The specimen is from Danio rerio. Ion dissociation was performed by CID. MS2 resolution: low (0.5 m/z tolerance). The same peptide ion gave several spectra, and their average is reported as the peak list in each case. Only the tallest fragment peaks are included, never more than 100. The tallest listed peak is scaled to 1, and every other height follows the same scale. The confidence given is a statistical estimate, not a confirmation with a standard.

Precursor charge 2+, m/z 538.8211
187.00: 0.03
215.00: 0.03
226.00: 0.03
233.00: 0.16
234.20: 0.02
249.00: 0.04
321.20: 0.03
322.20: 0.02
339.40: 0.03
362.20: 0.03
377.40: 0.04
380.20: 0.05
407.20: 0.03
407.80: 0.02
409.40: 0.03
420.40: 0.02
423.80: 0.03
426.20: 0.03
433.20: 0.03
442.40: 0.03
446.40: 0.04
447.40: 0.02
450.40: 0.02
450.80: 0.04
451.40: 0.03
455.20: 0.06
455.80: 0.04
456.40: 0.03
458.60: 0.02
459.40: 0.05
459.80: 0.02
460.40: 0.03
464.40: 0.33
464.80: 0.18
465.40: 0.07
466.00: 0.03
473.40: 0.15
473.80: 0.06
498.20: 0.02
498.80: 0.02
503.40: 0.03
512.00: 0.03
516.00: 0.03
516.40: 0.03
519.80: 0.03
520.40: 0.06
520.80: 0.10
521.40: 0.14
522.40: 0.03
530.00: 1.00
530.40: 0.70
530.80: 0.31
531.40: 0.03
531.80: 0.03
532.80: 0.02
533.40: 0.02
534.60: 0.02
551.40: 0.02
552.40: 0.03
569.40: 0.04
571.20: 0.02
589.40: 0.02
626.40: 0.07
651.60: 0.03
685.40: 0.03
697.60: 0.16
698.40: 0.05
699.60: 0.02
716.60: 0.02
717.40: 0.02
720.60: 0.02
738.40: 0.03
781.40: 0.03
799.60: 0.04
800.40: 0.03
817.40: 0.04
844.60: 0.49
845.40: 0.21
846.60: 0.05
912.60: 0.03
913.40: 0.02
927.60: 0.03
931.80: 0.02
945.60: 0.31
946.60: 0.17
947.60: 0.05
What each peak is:
- 233.00: y2 +TL
- 380.20: y3 +F
- 451.40: y4 +A
- 738.40: y7 +SLS
- 339.40: b3 +KPL
- 426.20: b4 +S
- 626.40: b6 +LS
- 697.60: b7 +A
- 844.60: b8 +F
- 945.60: b9 +T
- 473.40: b9^2+
- 362.20: y3-H2O
- 520.40: y5-H2O
- 321.20: b3-H2O
- 409.40: b4-NH3
- 521.40: b5-H2O
- 927.60: b9-H2O
- 530.00: precursor-H2O^2+
- 698.40: b7 isotope
- 845.40: b8 isotope
- 946.60: b9 isotope
Leading candidate: KPLSLSAFTL [0.99]
PTMs: none
Molecular formula: C51H85N11O14
Monoisotopic mass: 1075.6277 Da
Cleavages seen: 6 of 9
Organism: Danio rerio
Order not shown by the fragments: K1-L3, L5-S6